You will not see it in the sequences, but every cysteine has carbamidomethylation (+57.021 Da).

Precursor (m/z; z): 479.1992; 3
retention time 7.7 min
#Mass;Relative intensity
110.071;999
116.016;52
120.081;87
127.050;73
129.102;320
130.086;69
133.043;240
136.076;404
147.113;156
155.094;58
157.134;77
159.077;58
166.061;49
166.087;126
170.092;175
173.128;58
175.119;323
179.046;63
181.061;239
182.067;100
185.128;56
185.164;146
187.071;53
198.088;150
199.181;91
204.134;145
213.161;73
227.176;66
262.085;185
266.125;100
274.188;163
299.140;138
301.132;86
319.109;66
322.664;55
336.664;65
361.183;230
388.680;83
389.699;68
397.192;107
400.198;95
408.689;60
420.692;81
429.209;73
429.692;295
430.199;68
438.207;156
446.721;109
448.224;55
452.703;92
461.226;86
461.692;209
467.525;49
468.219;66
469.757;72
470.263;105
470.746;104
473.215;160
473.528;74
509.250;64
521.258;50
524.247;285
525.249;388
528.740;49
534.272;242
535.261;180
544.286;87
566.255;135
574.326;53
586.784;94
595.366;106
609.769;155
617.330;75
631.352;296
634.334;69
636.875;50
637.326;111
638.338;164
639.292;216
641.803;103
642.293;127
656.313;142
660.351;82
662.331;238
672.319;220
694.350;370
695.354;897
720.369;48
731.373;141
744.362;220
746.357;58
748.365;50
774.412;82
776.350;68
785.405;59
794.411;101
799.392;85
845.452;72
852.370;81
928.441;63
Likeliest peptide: CGSGECIHSSWR 0.99
Mods: only the fixed ones
Formula: C57H86N20O20S2
Matched intensity: 19%
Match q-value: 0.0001
Observed mass: 1434.576 Da
Residues whose order the peaks leave open: C1-G2, G4-E5, S10-W11
Peak annotations:
imm. H	110.07
a1	133.04
y1	175.12
y5^2+	336.66
y3	448.22
y7^2+	473.22
precursor-NH3^3+	473.53
y8-H2O^2+	528.74
y4	535.26
y9^2+	566.26
y10^2+	609.77
y5	672.32
y6	785.41
Another precursor seems to contribute: HQMLEHQMEVR, 3+, precursor 479.90. Ions: b2 266.13, y2 274.19, y4 534.27, b5 639.29, y5 662.33, b6 776.35, y6 799.39

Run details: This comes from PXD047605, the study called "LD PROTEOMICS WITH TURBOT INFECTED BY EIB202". The biological source of the sample is Scophthalmus maximus. Enzymatic digestion was performed using trypsin. Spectra were acquired by HCD fragmentation; the instrument was Q Exactive HF.